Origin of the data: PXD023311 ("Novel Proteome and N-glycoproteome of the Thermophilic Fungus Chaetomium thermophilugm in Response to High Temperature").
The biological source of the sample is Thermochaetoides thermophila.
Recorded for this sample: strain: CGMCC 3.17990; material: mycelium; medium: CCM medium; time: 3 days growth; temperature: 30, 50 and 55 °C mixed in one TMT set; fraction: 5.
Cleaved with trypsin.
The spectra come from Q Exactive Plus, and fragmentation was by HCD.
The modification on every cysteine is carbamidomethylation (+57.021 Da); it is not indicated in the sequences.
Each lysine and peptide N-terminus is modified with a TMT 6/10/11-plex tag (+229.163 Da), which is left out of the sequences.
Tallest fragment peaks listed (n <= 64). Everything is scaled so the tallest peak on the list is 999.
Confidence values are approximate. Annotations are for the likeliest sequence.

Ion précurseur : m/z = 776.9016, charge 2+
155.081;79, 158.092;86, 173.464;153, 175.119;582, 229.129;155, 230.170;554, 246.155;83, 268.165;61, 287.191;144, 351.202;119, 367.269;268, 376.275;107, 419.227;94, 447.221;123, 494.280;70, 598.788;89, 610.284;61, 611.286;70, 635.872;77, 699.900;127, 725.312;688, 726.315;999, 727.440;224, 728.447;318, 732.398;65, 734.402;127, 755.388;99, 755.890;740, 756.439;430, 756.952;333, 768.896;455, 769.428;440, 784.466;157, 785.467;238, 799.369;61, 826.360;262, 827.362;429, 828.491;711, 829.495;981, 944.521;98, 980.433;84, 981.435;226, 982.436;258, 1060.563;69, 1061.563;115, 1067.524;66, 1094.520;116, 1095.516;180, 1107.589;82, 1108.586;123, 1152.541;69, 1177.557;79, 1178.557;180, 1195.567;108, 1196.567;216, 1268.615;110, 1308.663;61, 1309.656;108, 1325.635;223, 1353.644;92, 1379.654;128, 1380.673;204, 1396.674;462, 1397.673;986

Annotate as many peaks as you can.
175.119 y1 | 246.155 y2 | 727.440 y7 | 828.491 y8 | 287.191 b1 | 447.221 b2 | 610.284 b3 | 725.312 b4 | 826.360 b5 | 980.433 b7 | 158.092 y1-NH3 | 229.129 y2-NH3 | 419.227 a2 | 268.165 internal-PGL | 230.170 whole tag

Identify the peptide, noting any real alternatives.
GCYDTPGLTIAR
Confidence in the match: 0.99

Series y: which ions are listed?
y1, y2, y7 and y8.

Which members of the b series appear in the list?
b1, b2, b3, b4, b5 and b7.

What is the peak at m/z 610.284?
The signal at m/z 610.284 is annotated b3: the first 3 residues (GCY), charge 1+.

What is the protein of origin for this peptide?
Argininosuccinate synthase (CTHT_0016030, G0S254, Chaetomium thermophilum), residues 303 to 314.